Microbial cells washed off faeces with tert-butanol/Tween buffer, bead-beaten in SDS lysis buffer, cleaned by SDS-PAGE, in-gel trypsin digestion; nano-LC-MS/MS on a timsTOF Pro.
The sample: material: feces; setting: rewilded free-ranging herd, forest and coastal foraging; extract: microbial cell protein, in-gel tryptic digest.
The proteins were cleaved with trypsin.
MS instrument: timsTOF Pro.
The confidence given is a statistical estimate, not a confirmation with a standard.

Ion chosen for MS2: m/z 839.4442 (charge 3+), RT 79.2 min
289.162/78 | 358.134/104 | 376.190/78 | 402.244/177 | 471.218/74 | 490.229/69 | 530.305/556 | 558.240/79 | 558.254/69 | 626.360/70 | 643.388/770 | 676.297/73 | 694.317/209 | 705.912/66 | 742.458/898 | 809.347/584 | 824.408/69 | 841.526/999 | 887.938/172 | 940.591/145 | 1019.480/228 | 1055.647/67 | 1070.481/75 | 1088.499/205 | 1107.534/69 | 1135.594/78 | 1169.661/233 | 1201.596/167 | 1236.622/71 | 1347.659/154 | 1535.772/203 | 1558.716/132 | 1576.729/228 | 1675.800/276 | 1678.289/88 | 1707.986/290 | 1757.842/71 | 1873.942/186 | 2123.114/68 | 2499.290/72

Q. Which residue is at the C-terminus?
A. That is arginine (R).

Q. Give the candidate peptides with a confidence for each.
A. VFENGFDPLSLQNDVVVLQLNR
Confidence in the match: very strong

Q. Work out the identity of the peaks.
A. 841.53: y7; 742.46: y6; 643.39: y5; 809.35: b7; 530.31: y4; 1707.99: y15; 1675.80: b15; 1169.66: y10; 1576.73: b14; 1019.48: b9; 694.32: b6; 1088.50: b10-H2O; 1873.94: b17; 402.24: y3; 1201.60: b11-H2O; 1347.66: b12; 940.59: y8; 1558.72: b14-H2O; 358.13: internal QND; 289.16: y2; 1135.59: y20++; 376.19: b3; 471.22: internal LQND; 1757.84: b16-NH3; 626.36: y5-NH3; 490.23: b4; 2123.11: y19-H2O; 705.91: y12++

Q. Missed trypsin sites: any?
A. Zero.

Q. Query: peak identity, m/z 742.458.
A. That's y6 at m/z 742.458, in other words the last 6 residues (VLQLNR), charge 1+.

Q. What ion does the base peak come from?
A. Ion y7 is the peak at m/z 841.526: the last 7 residues (VVLQLNR), charge 1+.